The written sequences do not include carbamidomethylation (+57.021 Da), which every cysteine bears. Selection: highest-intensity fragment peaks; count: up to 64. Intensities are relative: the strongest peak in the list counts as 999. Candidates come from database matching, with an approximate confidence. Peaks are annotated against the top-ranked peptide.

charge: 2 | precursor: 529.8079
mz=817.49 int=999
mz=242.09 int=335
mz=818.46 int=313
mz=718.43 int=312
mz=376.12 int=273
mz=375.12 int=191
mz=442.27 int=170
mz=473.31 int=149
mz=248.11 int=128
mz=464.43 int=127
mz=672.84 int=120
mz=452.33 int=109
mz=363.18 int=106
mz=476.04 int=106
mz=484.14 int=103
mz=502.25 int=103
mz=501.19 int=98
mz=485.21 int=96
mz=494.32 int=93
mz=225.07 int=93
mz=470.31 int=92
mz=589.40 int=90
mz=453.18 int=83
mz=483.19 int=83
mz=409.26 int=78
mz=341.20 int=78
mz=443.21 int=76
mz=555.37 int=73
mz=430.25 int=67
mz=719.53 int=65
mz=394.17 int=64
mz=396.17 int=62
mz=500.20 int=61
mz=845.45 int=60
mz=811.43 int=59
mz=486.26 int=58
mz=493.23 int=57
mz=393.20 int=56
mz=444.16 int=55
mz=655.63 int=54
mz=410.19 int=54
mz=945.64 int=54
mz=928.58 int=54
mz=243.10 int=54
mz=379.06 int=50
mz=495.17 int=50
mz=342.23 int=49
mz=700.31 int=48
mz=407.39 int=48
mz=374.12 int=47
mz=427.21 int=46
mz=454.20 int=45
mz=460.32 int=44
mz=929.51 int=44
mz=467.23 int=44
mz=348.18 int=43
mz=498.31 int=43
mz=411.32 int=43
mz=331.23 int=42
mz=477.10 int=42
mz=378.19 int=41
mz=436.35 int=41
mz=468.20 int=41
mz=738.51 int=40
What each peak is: {"248.11": "y2", "363.18": "y3", "589.40": "y5", "718.43": "y6", "817.49": "y7", "409.26": "y7²⁺", "945.64": "y8", "473.31": "y8²⁺", "242.09": "b2", "341.20": "b3", "470.31": "b4", "811.43": "b7", "700.31": "y6-H2O", "928.58": "y8-NH3", "464.43": "y8-H2O²⁺", "225.07": "b2-NH3", "452.33": "b4-H2O", "442.27": "a4", "555.37": "a5", "719.53": "y6 isotope", "818.46": "y7 isotope"}
Likeliest peptide: IQVELLDTK (prob. 50%); LQVELLDTK (prob. 50%)
Mass alone cannot separate the I and L versions.

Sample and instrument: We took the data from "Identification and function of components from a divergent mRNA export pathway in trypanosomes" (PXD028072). The biological material was derived from Trypanosoma cruzi Dm28c. Conditions of this sample: strain: Dm28c; genotype: wild type. The proteins were cleaved with trypsin. Measured on LTQ Orbitrap XL ETD. Low-resolution MS/MS; allow 0.5 m/z on fragment masses.